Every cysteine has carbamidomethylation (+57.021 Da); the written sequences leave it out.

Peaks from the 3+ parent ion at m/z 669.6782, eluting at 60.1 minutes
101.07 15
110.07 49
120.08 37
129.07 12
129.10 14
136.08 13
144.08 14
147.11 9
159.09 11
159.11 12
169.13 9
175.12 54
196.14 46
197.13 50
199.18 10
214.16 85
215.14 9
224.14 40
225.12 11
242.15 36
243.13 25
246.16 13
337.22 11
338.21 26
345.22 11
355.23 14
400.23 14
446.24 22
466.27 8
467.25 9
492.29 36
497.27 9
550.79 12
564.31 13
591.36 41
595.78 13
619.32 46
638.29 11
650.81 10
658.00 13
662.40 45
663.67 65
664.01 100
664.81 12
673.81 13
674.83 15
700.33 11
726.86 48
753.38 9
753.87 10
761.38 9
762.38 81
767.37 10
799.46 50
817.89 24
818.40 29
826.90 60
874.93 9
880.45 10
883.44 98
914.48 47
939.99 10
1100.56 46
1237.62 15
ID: QLLEASQHWDHAVFVAR (prob. 99%)
Formula: C91H135N27O25
Calculated mass: 2006.0122 Da
Precursor mass error: +0.3 ppm
Explained intensity: 81%
Cleavages seen: 15 of 16
Source protein: Aspartate dehydrogenase domain-containing protein (ASPDH, A6ND91)
Residues: 109-125
Organism: Homo sapiens
Measured neutral mass: 2006.013 Da
Residues whose order the peaks leave open: S6-Q7
Assignments:
y1	175.12
y2	246.16
y3	345.22
y4	492.29
y5	591.36
y6	662.40
y7	799.46
y7^2	400.23
y8	914.48
y9	1100.56
y9^2	550.79
y10	1237.62
y10^2	619.32
y12^2	726.86
y13^2	762.38
y14^2	826.90
y15^2	883.44
y16^2	939.99
b2	242.15
b3	355.23
y11-NH3^2	674.83
y14-H2O^2	817.89
y15-NH3^2	874.93
b2-H2O	224.14
b2-NH3	225.12
b3-H2O	337.22
b3-NH3	338.21
b4-H2O	466.27
b4-NH3	467.25
b7-NH3	753.38
b10-H2O^2	595.78
b11-NH3^2	664.81
a1	101.07
a2	214.16
p-H2O^3	663.67
p-NH3^3	664.01
int(LE-CO)	215.14
int(LE)	243.13
immonium H	110.07
immonium F	120.08
immonium W	159.09
y14-H2O^2 isotope	818.40

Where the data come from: Sample organism: Homo sapiens. Conditions of this sample: material: kidney tissue; method: LC-MS/MS, Q Exactive HF. Peptides were generated by digestion with trypsin. Fragmentation used: HCD.